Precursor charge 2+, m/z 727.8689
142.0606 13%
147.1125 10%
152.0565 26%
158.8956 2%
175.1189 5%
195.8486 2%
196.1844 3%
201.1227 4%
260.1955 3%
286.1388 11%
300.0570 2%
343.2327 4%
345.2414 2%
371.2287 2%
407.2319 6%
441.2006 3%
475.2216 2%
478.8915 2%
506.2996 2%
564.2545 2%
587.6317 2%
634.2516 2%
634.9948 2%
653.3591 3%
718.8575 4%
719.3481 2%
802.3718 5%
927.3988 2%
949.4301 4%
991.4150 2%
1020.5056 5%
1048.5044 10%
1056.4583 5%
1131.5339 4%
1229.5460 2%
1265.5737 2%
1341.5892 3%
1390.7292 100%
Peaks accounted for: y1 +K = 147.1125, y2 +L = 260.1955, y3 +M[Oxidation] = 407.2319, y4 +V = 506.2996, b7 = 802.3718, b8 +F = 949.4301, b8++ = 475.2216, b9 +V = 1048.5044, y3-CH4SO = 343.2327, b10-CH4SO = 1131.5339, a9 = 1020.5056, precursor-H2O++ = 718.8575, precursor-NH3++ = 719.3481
Top hit: RTTAENEFVM[Oxidation]LK [probable]
Modified residues: oxidation on M10
Molecular formula: C62H103N17O21S
Matched intensity: 23%
Bonds covered: 5 of 11
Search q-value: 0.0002
Protein: Keratin, type II cytoskeletal 5 (KRT5, P13647)
Protein positions: 265-276
Species: Homo sapiens
Measured neutral mass: 1453.723 Da
Order not fixed by the main ion series: R1-E7

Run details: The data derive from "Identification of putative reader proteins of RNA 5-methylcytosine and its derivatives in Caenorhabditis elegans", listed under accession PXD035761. The sample analysed here came from Caenorhabditis elegans. Peptides were generated by digestion with trypsin. Instrument | Q Exactive. These are deconvoluted peaks, so an ion of higher charge, the precursor included, can appear at its 1+ m/z.